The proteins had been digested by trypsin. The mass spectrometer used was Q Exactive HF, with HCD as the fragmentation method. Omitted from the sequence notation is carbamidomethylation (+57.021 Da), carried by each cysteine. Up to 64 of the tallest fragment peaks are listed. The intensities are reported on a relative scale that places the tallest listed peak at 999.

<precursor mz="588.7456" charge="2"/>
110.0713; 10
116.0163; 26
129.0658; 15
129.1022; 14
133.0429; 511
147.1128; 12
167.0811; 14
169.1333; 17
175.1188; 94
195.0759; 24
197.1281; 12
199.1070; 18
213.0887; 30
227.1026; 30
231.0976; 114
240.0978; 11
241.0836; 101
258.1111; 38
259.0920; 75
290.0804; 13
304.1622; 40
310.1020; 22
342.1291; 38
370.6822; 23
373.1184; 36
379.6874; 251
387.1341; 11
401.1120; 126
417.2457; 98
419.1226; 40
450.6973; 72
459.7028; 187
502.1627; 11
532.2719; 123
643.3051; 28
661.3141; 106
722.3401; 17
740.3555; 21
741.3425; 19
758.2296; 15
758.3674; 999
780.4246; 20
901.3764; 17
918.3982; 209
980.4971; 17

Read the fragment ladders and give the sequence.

Precursor m/z 588.7456, charge 2+, neutral mass 1175.477 Da.

y-ion ladder, read starting at the C-terminus, from H2O plus a proton (19.018):
y1 175.1188: +156.1010 = R
y2 304.1622: +129.0434 = E
y3 417.2457: +113.0835 = L/I
y4 532.2719: +115.0262 = D
y5 661.3141: +129.0422 = E
y6 758.3674: +97.0533 = P
y7 918.3982: +160.0308 = C(+57.02)
Step from the last y ion to MH+: 258.09 = a mass that would fit E + E

b series, read from the N-terminus, starting from a proton (1.007):
b2 259.0920: +258.0847 = a mass that would fit E + E
b3 419.1226: +160.0306 = C(+57.02)

Sequence with mass gaps: {258.0847}CPEDLER. L is written for L/I.

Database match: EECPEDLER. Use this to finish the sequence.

Gap 258.0847 -> EE (258.085)
Peptide mass: 1175.476 Da (calculated).

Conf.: high
Fragment assignments: 758.3674 -> y6, 133.0429 -> immonium C(cam), 379.6874 -> y6(2+), 918.3982 -> y7, 459.7028 -> y7(2+), 401.1120 -> b3-H2O, 532.2719 -> y4, 231.0976 -> a2, 661.3141 -> y5, 241.0836 -> b2-H2O, 417.2457 -> y3, 175.1188 -> y1, 259.0920 -> b2, 450.6973 -> y7-H2O(2+), 419.1226 -> b3, 304.1622 -> y2, 342.1291 -> internal PED, 227.1026 -> internal PE, 643.3051 -> y5-H2O, 370.6822 -> y6-H2O(2+), 740.3555 -> y6-H2O, 741.3425 -> y6-NH3, 199.1070 -> internal PE-CO, 901.3764 -> y7-NH3, 290.0804 -> internal EC, 502.1627 -> internal CPED, 387.1341 -> internal ECP